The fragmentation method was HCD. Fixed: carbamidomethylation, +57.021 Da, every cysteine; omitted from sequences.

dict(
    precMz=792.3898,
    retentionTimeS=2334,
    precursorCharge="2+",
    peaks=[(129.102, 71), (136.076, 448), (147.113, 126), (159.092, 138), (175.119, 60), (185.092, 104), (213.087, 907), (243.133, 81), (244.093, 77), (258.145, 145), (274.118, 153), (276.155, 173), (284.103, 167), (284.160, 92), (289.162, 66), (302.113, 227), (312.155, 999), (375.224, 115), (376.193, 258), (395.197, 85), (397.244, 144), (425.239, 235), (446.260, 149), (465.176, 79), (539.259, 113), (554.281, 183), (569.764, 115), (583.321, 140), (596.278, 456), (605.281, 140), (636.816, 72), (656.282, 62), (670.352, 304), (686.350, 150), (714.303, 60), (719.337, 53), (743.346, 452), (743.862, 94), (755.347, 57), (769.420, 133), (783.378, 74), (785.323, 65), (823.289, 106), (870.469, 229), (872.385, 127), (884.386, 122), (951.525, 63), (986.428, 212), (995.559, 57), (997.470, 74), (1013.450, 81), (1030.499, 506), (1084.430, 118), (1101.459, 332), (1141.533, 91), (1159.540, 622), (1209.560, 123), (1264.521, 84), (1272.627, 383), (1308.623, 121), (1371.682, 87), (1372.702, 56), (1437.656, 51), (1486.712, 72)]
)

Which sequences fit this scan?
PDVLECTVSHAVEK (very strong, 99%)

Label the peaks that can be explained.
y1-H2O = 129.102, y1 = 147.113, a2 = 185.092, b2 = 213.087, internal-LE = 243.133, y2-H2O = 258.145, y2 = 276.155, a3 = 284.160, b3 = 312.155, y3 = 375.224, a4 = 397.244, b4 = 425.239, y4 = 446.260, b5 = 554.281, b10^2+ = 569.764, y5 = 583.321, b11-H2O^2+ = 596.278, b11^2+ = 605.281, y11^2+ = 636.816, y6 = 670.352, y12^2+ = 686.350, b13^2+ = 719.337, y13^2+ = 743.862, y7 = 769.420, precursor-H2O^2+ = 783.378, y8 = 870.469, y9 = 1030.499, y10-H2O = 1141.533, y10 = 1159.540, b11 = 1209.560, y11 = 1272.627, b12 = 1308.623, y12 = 1371.682, b13 = 1437.656, y13 = 1486.712

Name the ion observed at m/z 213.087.
The signal at m/z 213.087 corresponds to b2, namely the first 2 residues (PD), charge 1+.

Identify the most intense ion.
The peak at m/z 312.155 belongs to b3, i.e. the first 3 residues (PDV), charge 1+.

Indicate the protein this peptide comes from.
Glutamate--cysteine ligase regulatory subunit (GCLM, P48507), residues 67 to 80.

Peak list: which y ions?
y1, y2, y3, y4, y5, y6, y7, y8, y9, y10, y11, y12 and y13.